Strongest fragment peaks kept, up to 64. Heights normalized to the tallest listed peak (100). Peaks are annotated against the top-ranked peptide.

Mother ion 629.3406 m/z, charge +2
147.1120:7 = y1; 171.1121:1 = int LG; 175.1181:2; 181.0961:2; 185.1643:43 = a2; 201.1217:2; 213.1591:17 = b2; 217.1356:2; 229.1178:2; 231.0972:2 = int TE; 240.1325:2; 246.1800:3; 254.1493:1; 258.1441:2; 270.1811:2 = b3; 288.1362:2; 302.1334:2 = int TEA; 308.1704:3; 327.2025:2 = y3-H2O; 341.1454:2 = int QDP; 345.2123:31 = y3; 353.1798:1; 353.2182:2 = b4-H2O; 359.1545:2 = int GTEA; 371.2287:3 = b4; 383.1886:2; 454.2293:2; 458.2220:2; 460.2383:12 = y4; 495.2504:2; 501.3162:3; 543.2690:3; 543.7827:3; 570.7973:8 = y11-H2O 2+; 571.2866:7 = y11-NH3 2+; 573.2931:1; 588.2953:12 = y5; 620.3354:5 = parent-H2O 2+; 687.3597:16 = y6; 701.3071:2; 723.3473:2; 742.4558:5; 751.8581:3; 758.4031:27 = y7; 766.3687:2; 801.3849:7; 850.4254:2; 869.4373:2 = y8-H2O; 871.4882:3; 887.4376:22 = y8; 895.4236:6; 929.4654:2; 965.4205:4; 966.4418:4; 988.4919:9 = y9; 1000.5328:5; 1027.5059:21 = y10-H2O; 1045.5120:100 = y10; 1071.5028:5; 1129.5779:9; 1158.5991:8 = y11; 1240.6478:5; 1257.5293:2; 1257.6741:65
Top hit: VLGTEAVQDPTK
Est. probability: 0.99
Formula: C54H92N14O20 | Theoretical neutral mass: 1256.6612 Da | Mass error: +4.3 ppm | Matched intensity: 68% | Bond coverage: 10 of 11 | Protein: U4/U6 small nuclear ribonucleoprotein Prp3 (PRPF3, O43395) | Organism: Homo sapiens | Measured neutral mass: 1256.667 Da | Residues whose order the peaks leave open: P10-T11

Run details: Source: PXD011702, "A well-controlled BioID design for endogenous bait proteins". Organism(s): Homo sapiens. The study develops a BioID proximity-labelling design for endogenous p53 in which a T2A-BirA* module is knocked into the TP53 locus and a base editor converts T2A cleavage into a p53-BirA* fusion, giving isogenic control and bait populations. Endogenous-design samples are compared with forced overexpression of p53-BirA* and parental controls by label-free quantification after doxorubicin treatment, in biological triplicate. Recorded for this sample: strain: HCT116; material: cells; treatment: doxorubicin and biotin; dose: doxorubicin 1 µM; biotin 50 µM; time: 24 h; medium: McCoy's 5A with dialyzed FBS; extract: streptavidin enrichment of biotinylated proteins. Protease for the digest: trypsin. Recorded on Q Exactive. The peak lists were processed by MaxQuant, which moves fragments of known charge to their 1+ m/z.